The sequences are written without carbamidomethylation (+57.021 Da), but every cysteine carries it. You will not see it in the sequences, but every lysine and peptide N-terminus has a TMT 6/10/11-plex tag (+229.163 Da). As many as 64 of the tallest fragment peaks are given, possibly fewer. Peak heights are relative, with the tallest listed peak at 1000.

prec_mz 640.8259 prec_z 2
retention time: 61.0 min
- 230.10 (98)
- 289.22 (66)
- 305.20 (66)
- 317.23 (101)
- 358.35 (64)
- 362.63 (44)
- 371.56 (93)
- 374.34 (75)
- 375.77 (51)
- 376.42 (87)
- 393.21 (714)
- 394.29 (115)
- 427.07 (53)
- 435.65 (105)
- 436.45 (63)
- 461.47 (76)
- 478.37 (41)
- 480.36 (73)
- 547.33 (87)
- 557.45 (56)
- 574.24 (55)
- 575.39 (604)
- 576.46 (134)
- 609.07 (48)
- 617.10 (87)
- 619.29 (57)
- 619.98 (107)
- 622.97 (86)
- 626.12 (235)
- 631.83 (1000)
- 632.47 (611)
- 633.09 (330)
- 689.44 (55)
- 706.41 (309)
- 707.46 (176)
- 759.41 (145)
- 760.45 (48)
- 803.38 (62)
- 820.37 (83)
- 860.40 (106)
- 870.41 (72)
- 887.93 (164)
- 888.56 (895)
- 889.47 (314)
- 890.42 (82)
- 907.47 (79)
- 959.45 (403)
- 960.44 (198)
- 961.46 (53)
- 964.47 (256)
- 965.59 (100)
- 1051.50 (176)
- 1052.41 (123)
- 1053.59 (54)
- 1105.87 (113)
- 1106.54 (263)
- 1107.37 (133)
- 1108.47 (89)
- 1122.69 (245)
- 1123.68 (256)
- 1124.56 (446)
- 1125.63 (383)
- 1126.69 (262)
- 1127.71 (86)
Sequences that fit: {"SGSNPSEAFR": "99%"}
Molecular formula: C51[13C]4H86N15[15N]O19
Calculated monoisotopic mass: 1279.6360 Da
Precursor mass error: +1.0 ppm
Explained intensity: 57%
Bond coverage: 8 of 9
Observed mass: 1279.637 Da
Stretches of unproven order: P5-S6
Matched peaks: 393.21: y_3+; 706.41: y_6+; 820.37: y_7+; 907.47: y_8+; 964.47: y_9+; 317.23: b_1+; 374.34: b_2+; 461.47: b_3+; 575.39: b_4+; 759.41: b_6+; 888.56: b_7+; 959.45: b_8+; 1106.54: b_9+; 689.44: y_6-NH3+; 803.38: y_7-NH3+; 557.45: b_4-H2O+; 870.41: b_7-H2O+; 289.22: a_1+; 547.33: a_4+; 631.83: precursor-H2O++; 394.29: y_3+ 13C; 576.46: b_4+ 13C; 707.46: y_6+ 13C; 760.45: b_6+ 13C; 889.47: b_7+ 13C; 960.44: b_8+ 13C; 965.59: y_9+ 13C; 1107.37: b_9+ 13C

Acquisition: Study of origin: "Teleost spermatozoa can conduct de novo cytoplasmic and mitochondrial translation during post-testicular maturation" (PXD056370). This one is from Sparus aurata. Cleaved with trypsin. The fragmentation method was CID. Fragment masses are of low resolution, good to about 0.5 m/z.